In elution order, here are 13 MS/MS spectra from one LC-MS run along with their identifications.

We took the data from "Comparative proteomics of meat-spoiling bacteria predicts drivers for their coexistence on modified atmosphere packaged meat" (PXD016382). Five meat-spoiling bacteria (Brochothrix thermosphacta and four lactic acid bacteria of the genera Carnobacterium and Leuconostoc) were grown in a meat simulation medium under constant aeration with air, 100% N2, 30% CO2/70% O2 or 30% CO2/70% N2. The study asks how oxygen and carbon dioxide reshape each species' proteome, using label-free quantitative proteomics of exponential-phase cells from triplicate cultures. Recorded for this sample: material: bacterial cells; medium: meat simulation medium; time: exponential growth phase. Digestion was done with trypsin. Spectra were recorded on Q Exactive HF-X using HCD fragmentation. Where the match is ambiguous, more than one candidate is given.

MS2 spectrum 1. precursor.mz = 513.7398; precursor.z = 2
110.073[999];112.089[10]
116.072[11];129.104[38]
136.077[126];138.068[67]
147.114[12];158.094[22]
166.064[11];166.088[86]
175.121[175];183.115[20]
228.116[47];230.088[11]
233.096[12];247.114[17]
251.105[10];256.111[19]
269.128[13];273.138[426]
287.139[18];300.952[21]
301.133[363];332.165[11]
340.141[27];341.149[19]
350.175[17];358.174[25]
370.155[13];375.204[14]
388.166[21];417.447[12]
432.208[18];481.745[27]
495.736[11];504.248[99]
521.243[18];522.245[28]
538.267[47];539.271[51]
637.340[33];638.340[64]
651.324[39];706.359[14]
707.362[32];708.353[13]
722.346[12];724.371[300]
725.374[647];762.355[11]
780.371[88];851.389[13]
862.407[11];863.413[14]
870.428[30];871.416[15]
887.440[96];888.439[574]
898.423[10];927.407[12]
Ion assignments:
y1 +R	175.121
y5	651.324
y6 +E	780.371
y7 +M[+15.9949]	927.407
b2 +VM[+15.9949]	247.114
y1-NH3	158.094
y6-H2O	762.355
y7-CH4SO	863.413
b2-CH4SO	183.115
p-CH4SO++	481.745
R-NH3 immonium	112.089
Peptide: VM[+15.9949]ENTNFR (0.90)
Formula: C42H67N13O15S | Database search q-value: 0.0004 | Neutral mass: 1025.465 Da | Residues whose order the peaks leave open: N4-F7
Probable co-eluting peptide: HYSVYAER (2+), giving b2 301.133, y3 375.204, b3 388.166, y4 538.267, y5 637.340, y6 724.371, y7 887.440

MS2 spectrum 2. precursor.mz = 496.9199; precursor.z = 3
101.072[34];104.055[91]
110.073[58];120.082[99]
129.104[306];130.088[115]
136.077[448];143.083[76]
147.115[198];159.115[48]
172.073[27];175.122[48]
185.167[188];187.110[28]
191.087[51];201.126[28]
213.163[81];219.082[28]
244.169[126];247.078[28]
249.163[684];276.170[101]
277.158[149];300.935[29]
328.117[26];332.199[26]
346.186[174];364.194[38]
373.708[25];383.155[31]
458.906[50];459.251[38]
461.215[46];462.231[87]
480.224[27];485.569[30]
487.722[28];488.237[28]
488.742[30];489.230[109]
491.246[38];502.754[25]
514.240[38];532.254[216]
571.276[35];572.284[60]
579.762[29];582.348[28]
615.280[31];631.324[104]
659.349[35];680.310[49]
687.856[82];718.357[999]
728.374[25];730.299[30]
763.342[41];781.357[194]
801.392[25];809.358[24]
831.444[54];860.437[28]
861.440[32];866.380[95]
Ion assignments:
y1 +K	147.115
y8++	502.754
y11++ +GQK	659.349
y12++ +G	687.856
y12+++	458.906
b2 +NG	172.073
b9++	514.240
b10++ +M	579.762
b11++ +A	615.280
y1-H2O	129.104
y1-NH3	130.088
p-NH3+++	491.246
Q immonium	101.072
M immonium	104.055
H immonium	110.073
F immonium	120.082
Peptide: NGGQKFEHEMAIK (0.90)
Formula: C64H101N19O20S | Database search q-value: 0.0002 | Neutral mass: 1487.738 Da | Residues whose order the peaks leave open: G3-K5, F6-E9

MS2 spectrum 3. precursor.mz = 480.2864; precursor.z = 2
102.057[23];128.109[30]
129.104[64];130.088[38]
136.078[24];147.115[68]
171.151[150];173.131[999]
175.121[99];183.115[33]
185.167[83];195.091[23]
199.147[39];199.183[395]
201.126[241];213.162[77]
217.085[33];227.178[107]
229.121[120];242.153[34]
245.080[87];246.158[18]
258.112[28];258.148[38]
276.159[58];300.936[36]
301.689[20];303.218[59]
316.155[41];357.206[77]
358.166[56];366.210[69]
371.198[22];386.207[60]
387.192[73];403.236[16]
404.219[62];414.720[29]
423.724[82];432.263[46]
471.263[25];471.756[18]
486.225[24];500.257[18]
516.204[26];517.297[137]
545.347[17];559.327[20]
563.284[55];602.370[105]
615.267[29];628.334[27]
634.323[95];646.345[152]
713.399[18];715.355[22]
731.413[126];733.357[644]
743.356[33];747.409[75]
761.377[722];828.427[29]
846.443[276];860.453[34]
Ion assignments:
y1 +K	147.115
y7	563.284
y8 +A	634.323
y9 +I	747.409
b2 +VL	213.162
y1-H2O	129.104
y1-NH3	130.088
a2	185.167
Peptide: VLIAGASGSGK (0.90)
Formula: C41H74N12O14 | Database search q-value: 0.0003 | Neutral mass: 958.558 Da | Residues whose order the peaks leave open: V1-L2, G5-G10

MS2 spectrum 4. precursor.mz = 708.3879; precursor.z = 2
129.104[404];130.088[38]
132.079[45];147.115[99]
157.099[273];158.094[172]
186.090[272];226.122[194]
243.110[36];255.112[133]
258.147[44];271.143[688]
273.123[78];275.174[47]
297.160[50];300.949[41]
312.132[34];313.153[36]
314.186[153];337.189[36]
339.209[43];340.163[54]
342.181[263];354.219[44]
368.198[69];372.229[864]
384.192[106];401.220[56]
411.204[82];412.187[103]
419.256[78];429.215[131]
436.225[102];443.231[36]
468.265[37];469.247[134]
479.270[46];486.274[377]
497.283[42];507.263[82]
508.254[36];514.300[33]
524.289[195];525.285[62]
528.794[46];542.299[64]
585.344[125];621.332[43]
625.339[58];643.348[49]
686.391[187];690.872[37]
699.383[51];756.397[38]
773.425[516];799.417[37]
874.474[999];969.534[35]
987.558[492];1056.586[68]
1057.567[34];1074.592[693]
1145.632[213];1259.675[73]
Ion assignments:
y1 +K	147.115
y2 +Q	275.174
y3 +P	372.229
y4 +N	486.274
y5 +V	585.344
y6 +T	686.391
y7 +S	773.425
y8 +T	874.474
y9 +L	987.558
y10 +S	1074.592
y11 +A	1145.632
y12 +N	1259.675
b2 +GV	157.099
b3 +N	271.143
b4 +A	342.181
b5 +S	429.215
b6 +L	542.299
b7 +T	643.348
y1-NH3	130.088
y2-NH3	258.147
y3-H2O	354.219
y4-H2O	468.265
y4-NH3	469.247
y7-NH3	756.397
y10-H2O	1056.586
y10-NH3	1057.567
y10-H2O++	528.794
y12-H2O++	621.332
b5-H2O	411.204
b5-NH3	412.187
b6-H2O	524.289
b7-H2O	625.339
a2	129.104
a4	314.186
a5	401.220
p-H2O++	699.383
int NA-CO	158.094
int NA	186.090
int PQ	226.122
int NAS-H2O	255.112
int NAS	273.123
int NPQ	340.163
Peptide: GVNASLTSTVNPQK (0.99)
Formula: C59H102N18O22 | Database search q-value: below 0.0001 | Neutral mass: 1414.761 Da | Residues whose order the peaks leave open: G1-V2

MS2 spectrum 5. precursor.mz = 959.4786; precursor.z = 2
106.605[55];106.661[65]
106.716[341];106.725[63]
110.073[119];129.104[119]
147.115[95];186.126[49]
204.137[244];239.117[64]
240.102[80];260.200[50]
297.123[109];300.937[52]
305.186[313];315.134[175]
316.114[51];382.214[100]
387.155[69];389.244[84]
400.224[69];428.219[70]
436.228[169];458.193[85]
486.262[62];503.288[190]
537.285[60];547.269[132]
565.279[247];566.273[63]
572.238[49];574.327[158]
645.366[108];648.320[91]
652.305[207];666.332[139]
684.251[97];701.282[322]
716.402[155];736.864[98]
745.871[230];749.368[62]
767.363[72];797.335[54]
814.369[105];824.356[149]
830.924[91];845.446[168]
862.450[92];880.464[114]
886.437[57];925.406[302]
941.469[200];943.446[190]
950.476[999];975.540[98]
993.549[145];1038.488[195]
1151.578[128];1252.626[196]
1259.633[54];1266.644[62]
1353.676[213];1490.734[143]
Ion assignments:
y1 +K	147.115
y2 +G	204.137
y3 +T	305.186
y4 +M	436.228
y6 +SE	652.305
y8 +GD	824.356
y9 +T	925.406
y10 +I	1038.488
y11 +L	1151.578
y12 +T	1252.626
y14 +HT	1490.734
y14++	745.871
y16++ +GI	830.924
b3 +EQG	315.134
b4 +I	428.219
b5 +H	565.279
b6 +T	666.332
b8 +TL	880.464
b9 +I	993.549
b12 +TGD	1266.644
b13 +S	1353.676
y1-H2O	129.104
y2-H2O	186.126
y14-H2O++	736.864
y17-NH3++	886.437
b2-H2O	240.102
b3-H2O	297.123
b5-H2O	547.269
b6-H2O	648.320
b7-H2O	749.368
b8-H2O	862.450
b9-H2O	975.540
a4	400.224
a5	537.285
p-H2O++	950.476
int HT	239.117
H immonium	110.073
Peptide: EQGIHTTLITGDSEMTGK (0.99)
Formula: C79H132N22O31S | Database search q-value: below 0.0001 | Protein: Cadmium-translocating P-type ATPase (cadA, A0ABS7V426) | Position in protein: 479-496 | Neutral mass: 1916.943 Da | Residues whose order the peaks leave open: E1-Q2, G11-D12

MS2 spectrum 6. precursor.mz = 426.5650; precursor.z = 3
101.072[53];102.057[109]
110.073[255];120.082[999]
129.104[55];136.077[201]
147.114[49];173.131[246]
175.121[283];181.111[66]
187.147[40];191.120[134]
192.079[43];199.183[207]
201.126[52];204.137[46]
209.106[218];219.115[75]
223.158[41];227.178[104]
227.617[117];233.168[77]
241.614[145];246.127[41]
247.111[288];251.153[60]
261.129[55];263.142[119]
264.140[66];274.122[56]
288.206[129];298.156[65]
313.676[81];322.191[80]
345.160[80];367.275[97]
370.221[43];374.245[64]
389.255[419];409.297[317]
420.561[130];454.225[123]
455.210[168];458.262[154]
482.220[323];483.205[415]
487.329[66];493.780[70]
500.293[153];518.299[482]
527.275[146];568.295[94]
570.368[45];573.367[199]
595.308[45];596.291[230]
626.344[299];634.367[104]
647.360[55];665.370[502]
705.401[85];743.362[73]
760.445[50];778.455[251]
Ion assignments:
y1 +R	175.121
y2 +L	288.206
y3 +T	389.255
y4 +E	518.299
y5 +F	665.370
y6 +L	778.455
y7++ +H	458.262
y8++ +A	493.780
y4-H2O	500.293
y5-H2O	647.360
y6-H2O	760.445
b2-H2O	274.122
b3-H2O	345.160
b4-H2O	482.220
b4-NH3	483.205
b4-H2O++	241.614
b5-H2O	595.308
b5-NH3	596.291
b5-H2O++	298.156
b6-NH3	743.362
a1	101.072
a2	264.140
p-H2O+++	420.561
int AH-CO	181.111
int AH	209.106
int HL-CO	223.158
int HL	251.153
int AHL	322.191
E immonium	102.057
H immonium	110.073
F immonium	120.082
Y immonium	136.077
Peptide: QYAHLFETLR (0.99)
Formula: C59H88N16O16 | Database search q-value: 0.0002 | Neutral mass: 1276.673 Da | Residues whose order the peaks leave open: Q1-Y2
Probable co-eluting peptide: FAM[+15.9949]IGLGK (2+), giving y1 147.114, y2 204.137, b2 219.115, y4 374.245, y5 487.329, y6 634.367, y7 705.401

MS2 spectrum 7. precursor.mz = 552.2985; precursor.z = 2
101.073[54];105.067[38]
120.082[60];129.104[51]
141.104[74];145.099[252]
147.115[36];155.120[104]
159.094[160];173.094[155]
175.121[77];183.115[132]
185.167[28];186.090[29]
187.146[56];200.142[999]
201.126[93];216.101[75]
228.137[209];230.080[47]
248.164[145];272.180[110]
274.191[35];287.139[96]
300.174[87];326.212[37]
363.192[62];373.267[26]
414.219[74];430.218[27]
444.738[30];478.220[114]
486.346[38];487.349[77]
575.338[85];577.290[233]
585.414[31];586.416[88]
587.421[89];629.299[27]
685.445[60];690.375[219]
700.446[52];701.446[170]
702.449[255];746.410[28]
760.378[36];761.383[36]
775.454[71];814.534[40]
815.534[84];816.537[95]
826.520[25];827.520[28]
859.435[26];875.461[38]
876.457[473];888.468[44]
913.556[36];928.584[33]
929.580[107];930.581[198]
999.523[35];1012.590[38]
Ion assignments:
y1 +K	147.115
y2 +T	248.164
y3 +D	363.192
y4 +D	478.220
y5 +V	577.290
y6 +I	690.375
y7 +W	876.457
b2 +NI	228.137
b3 +W	414.219
y1-H2O	129.104
y7-NH3	859.435
y7-NH3++	430.218
a2	200.142
int IW-CO	272.180
int IW	300.174
W immonium	159.094
Peptide: NIWIVDDTK (0.99)
Formula: C50H78N12O16 | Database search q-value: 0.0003 | Neutral mass: 1102.582 Da | Residues whose order the peaks leave open: N1-I2

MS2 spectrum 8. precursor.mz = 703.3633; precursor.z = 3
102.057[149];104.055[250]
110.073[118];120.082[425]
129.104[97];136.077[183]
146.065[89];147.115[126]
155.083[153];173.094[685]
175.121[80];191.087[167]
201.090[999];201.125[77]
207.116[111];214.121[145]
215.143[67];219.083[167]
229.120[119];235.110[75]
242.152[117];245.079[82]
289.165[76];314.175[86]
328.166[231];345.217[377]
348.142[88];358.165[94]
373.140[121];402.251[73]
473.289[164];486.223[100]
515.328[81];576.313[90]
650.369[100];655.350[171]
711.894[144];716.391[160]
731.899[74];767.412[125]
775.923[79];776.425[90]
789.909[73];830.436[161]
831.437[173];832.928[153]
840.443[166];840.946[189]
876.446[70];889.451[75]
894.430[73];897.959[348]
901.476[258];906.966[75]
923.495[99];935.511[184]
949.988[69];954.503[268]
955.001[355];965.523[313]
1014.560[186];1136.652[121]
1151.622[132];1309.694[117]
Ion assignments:
y1 +R	175.121
y2 +N	289.165
y3 +I	402.251
y4 +A	473.289
y6 +GW	716.391
y7 +N	830.436
y8 +A	901.476
y9 +L	1014.560
y10 +H	1151.622
y10++	576.313
y12 +SA	1309.694
y12++	655.350
y13++ +I	711.894
y14++ +Q	775.923
y15++ +E	840.443
y16++ +D	897.959
y17++ +L	954.503
b2 +AE	201.090
b3 +L	314.175
y14-NH3++	767.412
y15-H2O++	831.437
y16-NH3++	889.451
a2	173.094
int IS	201.125
int LD	229.120
int QI	242.152
int DE	245.079
int ELD	358.165
int DEQ	373.140
int LDEQ	486.223
E immonium	102.057
H immonium	110.073
y14++ 13C	776.425
y15++ 13C	840.946
y17++ 13C	955.001
Peptide: AELDEQISAHLANGWAINR (0.99)
Formula: C91H142N28O30 | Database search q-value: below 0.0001 | Protein: Transcription antitermination protein NusB (nusB, A0AB35G200) | Position in protein: 58-76 | Neutral mass: 2107.068 Da | Residues whose order the peaks leave open: A1-E2, S8-A9, G14-W15

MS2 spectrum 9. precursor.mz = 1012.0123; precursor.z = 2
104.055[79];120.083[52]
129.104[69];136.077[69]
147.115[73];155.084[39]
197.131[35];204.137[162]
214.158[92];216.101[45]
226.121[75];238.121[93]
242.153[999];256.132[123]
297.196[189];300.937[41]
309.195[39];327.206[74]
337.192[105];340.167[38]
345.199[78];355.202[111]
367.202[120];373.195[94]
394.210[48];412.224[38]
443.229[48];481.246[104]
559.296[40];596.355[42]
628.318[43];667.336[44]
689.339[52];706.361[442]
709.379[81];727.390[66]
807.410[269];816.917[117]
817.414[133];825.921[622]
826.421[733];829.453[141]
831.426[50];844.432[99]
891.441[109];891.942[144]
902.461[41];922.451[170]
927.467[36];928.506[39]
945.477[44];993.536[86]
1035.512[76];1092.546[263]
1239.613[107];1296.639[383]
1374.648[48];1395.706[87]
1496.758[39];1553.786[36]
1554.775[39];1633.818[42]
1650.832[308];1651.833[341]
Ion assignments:
y1 +K	147.115
y2 +G	204.137
y3 +Y	367.202
y4 +N	481.246
y6 +PQ	706.361
y7 +T	807.410
y10 +GLD	1092.546
y11 +F	1239.613
y12 +G	1296.639
y13 +V	1395.706
y14 +T	1496.758
y15 +G	1553.786
y16 +P	1650.832
y16++	825.921
y17++ +M	891.441
b3 +AGI	242.153
b4 +M	373.195
b7 +PGT	628.318
b8 +V	727.390
y1-H2O	129.104
y6-NH3	689.339
y16-NH3	1633.818
y16-H2O++	816.917
y16-NH3++	817.414
b8-H2O	709.379
a3	214.158
a4	345.199
int PG	155.084
int PQ	226.121
int PGT-H2O	238.121
int PGT	256.132
int PQN	340.167
int PGTV	355.202
int PGTVG	412.224
int PGTVGF	559.296
M immonium	104.055
F immonium	120.083
Y immonium	136.077
y16++ 13C	826.421
y17++ 13C	891.942
y16 13C	1651.833
Peptide: AGIMPGTVGFGLDTPQNYGK (0.99)
Formula: C90H139N23O28S | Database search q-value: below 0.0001 | Protein: Gfo/Idh/MocA family oxidoreductase (KIJ07_06595, A0ABS7V3W6) | Position in protein: 263-282 | Neutral mass: 2022.010 Da | Residues whose order the peaks leave open: A1-I3, G11-D13, P15-Q16

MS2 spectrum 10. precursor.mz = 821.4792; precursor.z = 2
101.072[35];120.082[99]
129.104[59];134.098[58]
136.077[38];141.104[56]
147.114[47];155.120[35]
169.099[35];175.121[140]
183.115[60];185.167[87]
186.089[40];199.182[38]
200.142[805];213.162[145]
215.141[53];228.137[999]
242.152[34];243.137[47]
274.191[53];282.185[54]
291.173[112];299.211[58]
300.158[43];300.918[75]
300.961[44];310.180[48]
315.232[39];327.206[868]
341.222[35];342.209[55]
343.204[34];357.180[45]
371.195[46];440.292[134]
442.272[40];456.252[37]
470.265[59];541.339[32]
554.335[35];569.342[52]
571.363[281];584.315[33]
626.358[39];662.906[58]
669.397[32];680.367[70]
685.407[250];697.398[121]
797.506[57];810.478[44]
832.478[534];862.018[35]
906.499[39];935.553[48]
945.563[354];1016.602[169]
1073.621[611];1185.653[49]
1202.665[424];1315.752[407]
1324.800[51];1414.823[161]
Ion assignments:
y1 +R	175.121
y2 +V	274.191
y5 +PSL	571.363
y6 +N	685.407
y7 +F	832.478
y8 +I	945.563
y9 +A	1016.602
y10 +G	1073.621
y11 +E	1202.665
y12 +L	1315.752
y13 +V	1414.823
b2 +NI	228.137
b3 +V	327.206
b4 +L	440.292
b6 +EG	626.358
b7 +A	697.398
b8 +I	810.478
y5-NH3	554.335
b3-NH3	310.180
b7-NH3	680.367
a2	200.142
a3	299.211
a7	669.397
int IV-CO	185.167
int IV	213.162
int LE-CO	215.141
int GAI	242.152
int LE	243.137
int LEG	300.158
int VLE	342.209
int LEGA	371.195
F immonium	120.082
Peptide: NIVLEGAIFNPSLVR (0.99)
Formula: C75H124N20O21 | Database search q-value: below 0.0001 | Neutral mass: 1640.944 Da | Residues whose order the peaks leave open: N1-I2, P11-L13

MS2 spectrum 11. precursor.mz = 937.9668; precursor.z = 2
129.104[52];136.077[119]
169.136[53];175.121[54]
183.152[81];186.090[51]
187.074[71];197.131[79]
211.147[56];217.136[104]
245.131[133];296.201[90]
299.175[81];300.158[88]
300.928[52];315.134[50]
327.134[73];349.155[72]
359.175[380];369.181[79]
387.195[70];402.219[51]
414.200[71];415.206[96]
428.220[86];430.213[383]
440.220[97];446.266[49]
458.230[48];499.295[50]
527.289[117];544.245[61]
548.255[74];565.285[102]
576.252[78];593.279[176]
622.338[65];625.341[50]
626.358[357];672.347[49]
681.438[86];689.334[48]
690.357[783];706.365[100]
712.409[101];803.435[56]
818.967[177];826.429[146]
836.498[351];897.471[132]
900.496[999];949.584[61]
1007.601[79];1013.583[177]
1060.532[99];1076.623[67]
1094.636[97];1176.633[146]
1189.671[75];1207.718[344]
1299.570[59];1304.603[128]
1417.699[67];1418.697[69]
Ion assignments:
y1 +R	175.121
y5	622.338
y7 +GF	826.429
y8 +A	897.471
y9 +Y	1060.532
y11 +DE	1304.603
y12 +L	1417.699
b2 +DA	187.074
b3 +L	300.158
b4 +S	387.195
b5 +A	458.230
b4-H2O	369.181
b5-H2O	440.220
Y immonium	136.077
y12 13C	1418.697
Peptide: DALSALDEYAGFYQGVR (0.99)
Formula: C84H123N21O28 | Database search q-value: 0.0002 | Protein: Chromosome partition protein Smc (smc, A0AB35FXT8) | Position in protein: 491-507 | Neutral mass: 1873.919 Da | Residues whose order the peaks leave open: D1-A2, D7-E8, G11-F12, Y13-V16
Probable co-eluting peptide: IGQEVGKPVVSIPFNAYIPIPM[+15.9949]GIEK (3+), giving b3 299.175, b4 428.220, y4 446.266, b5 527.289, y6 690.357, b7 712.409, y8 900.496, b10 1007.601, y9 1013.583, b11 1094.636, b12 1207.718

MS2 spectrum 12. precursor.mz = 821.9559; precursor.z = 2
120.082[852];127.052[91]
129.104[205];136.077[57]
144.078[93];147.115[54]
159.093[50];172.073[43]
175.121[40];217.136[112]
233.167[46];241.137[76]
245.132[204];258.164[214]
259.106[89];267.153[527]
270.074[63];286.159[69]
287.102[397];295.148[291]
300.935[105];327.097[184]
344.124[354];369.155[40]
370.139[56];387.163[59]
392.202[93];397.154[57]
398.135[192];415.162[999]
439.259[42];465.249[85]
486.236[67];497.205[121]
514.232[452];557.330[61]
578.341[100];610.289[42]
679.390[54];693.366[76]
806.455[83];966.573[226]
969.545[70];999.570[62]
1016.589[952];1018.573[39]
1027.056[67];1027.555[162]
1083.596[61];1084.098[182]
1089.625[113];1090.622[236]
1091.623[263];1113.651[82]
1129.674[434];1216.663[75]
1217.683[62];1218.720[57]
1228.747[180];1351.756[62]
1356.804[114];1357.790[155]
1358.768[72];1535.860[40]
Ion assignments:
y1 +K	147.115
y9	966.573
y10 +F	1113.651
y10++	557.330
y12++ +PF	679.390
b2 +WV	286.159
y1-H2O	129.104
a2	258.164
F immonium	120.082
W immonium	159.093
Peptide: WVPFFPVIQDAPVK (0.90)
Formula: C83H119N17O18 | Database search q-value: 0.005 | Neutral mass: 1641.897 Da | Residues whose order the peaks leave open: W1-V2, P3-F4, P6-V13

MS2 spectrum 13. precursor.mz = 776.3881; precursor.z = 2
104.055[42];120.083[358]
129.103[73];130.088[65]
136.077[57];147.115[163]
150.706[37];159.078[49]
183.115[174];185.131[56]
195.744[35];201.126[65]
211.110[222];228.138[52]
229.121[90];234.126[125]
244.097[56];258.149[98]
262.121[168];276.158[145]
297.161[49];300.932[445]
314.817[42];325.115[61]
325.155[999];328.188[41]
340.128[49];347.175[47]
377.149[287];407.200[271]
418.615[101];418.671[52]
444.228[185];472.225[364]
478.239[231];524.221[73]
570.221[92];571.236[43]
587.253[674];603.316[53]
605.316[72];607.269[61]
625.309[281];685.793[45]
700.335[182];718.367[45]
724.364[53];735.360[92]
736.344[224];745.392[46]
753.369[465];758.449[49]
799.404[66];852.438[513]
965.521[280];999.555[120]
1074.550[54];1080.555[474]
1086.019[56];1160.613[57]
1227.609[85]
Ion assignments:
y1 +K	147.115
y2 +E	276.158
y3 +M	407.200
y4 +A	478.239
y5 +F	625.309
y6 +Q	753.369
y7 +V	852.438
y8 +L	965.521
y9 +D	1080.555
b2 +[-17.0265]-QV	211.110
b3 +N	325.155
b4 +F	472.225
b5 +D	587.253
b6 +L	700.335
b7 +V	799.404
y1-H2O	129.103
y1-NH3	130.088
y2-H2O	258.149
y6-H2O	735.360
y6-NH3	736.344
b5-NH3	570.221
a2	183.115
a3	297.161
a4	444.228
int DL-CO	201.126
int VQ	228.138
int DL	229.121
int NF-CO	234.126
int NF	262.121
int DLV	328.188
int QFA	347.175
int NFD	377.149
M immonium	104.055
F immonium	120.083
Peptide: [-17.0265]-QVNFDLVQFAMEK (0.99)
Formula: C71H106N16O21S | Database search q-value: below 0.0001 | Neutral mass: 1550.762 Da | Residues whose order the peaks leave open: Q1-V2